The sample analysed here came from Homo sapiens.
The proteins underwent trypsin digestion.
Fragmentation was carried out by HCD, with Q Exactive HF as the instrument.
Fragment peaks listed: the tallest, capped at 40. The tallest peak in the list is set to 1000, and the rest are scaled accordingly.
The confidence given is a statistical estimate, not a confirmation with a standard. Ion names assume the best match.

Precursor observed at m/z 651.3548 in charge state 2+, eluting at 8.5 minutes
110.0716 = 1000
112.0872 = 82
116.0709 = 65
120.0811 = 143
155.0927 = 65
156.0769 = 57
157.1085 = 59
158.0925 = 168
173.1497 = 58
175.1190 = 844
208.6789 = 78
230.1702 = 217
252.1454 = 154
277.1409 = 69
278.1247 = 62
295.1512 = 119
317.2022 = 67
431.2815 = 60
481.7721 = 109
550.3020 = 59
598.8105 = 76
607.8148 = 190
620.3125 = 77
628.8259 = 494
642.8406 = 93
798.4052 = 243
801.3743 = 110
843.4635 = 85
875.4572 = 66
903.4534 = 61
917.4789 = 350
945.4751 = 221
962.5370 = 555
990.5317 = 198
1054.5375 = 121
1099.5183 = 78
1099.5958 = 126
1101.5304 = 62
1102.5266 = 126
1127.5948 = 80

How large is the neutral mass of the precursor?
The expression (m/z − 1.00728) × 2 evaluates to 1300.695 Da.

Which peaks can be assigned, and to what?
110.0716 Imm-H; 112.0872 Imm-R-NH3; 120.0811 Imm-F; 157.1085 y1-H2O; 158.0925 y1-NH3; 175.1190 y1; 230.1702 tag ion; 295.1512 y2-NH3; 317.2022 b1; 642.8406 precursor-NH3++; 801.3743 y9; 843.4635 b8; 962.5370 a9; 990.5317 b9; 1099.5958 a10; 1127.5948 b10

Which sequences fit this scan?
(tmt)-SR(me2)GGGGGGFHR
Confidence: good, 90%

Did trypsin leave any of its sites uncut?
It has none.

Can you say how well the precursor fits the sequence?
The theoretical value, m/z 651.3549, yields a relative error of -0.1 ppm.

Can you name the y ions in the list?
y1 and y9.

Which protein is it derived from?
Splicing factor, proline- and glutamine-rich (SFPQ, P23246), residues 8 to 18.